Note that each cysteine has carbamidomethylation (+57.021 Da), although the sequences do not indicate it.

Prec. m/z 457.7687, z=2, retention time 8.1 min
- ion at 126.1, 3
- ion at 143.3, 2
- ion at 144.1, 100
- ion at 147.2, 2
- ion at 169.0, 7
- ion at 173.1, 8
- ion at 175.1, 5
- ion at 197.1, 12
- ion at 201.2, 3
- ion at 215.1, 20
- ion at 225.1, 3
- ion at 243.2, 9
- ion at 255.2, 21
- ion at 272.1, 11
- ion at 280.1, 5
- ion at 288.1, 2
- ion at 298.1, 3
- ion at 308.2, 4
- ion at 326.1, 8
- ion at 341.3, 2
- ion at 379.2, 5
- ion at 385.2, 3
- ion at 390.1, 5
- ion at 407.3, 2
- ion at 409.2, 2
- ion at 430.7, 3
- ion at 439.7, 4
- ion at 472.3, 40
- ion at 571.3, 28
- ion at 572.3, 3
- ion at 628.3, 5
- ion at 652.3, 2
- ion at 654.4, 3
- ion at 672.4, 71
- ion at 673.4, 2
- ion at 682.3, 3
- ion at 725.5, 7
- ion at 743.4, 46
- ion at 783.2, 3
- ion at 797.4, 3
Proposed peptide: [Acetyl]-TVTKAQPK
Estimated probability: 0.95
Alternatives: nothing close
Modifications: acetylation on the N-terminus; Chemical formula: C40H71N11O13; Calculated monoisotopic mass: 913.5233 Da; Precursor mass error: -0.5 ppm; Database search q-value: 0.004; Measured neutral mass: 913.523 Da; Stretches of unproven order: Q6-P7
Peak identities:
144.1  b1
147.2  y1
215.1  a2
225.1  b2-H2O
243.2  b2
272.1  b5²⁺
326.1  b3-H2O
472.3  b4
571.3  y5
572.3  y5 isotope
672.4  y6
673.4  y6 isotope

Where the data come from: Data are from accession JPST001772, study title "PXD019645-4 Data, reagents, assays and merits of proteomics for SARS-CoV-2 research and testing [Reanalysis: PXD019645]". The protein sample was treated with trypsin for digestion. Note that the instrument was Orbitrap Fusion Lumos. Low-resolution MS/MS; allow 0.5 m/z on fragment masses.